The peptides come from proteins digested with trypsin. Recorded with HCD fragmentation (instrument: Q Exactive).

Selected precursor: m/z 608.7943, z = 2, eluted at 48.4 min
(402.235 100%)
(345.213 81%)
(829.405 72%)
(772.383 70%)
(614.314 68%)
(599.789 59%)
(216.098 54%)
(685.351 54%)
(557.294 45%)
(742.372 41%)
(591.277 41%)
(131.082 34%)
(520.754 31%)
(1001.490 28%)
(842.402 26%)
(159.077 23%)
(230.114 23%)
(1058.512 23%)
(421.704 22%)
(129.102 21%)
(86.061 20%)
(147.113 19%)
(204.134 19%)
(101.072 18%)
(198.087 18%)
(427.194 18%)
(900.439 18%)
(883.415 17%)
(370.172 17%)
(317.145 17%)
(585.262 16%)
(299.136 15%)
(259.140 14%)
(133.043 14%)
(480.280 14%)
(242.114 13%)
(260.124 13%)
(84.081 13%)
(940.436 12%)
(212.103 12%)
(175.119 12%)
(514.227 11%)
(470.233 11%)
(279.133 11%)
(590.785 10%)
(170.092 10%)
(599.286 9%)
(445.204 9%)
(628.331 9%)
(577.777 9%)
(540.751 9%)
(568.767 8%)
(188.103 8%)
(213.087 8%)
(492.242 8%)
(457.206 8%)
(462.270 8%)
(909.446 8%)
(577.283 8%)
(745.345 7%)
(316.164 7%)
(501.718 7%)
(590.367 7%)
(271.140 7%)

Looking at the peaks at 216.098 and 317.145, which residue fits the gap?
Observed 101.047, residue mass 101.048, matched to threonine (T).

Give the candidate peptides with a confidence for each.
(+57.02)-TGTQSGAPDPTK, 0.85

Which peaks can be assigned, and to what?
immonium K-NH3 (84.08) | immonium Q (101.07) | y1-H2O (129.10) | a1 (131.08) | y1 (147.11) | b1 (159.08) | a2 (188.10) | b2-H2O (198.09) | internal TQ-H2O (212.10) | internal PD (213.09) | b2 (216.10) | internal TQ (230.11) | b3-H2O (299.14) | b3 (317.15) | y3 (345.21) | b4-H2O (427.19) | b4 (445.20) | y10-H2O++ (492.24) | b5-H2O (514.23) | y11-H2O++ (520.75) | y5 (557.29) | prec-H2O++ (599.79) | y6 (628.33) | y7 (685.35) | y8 (772.38) | y9-NH3 (883.42) | y9 (900.44) | y10 (1001.49) | y11 (1058.51)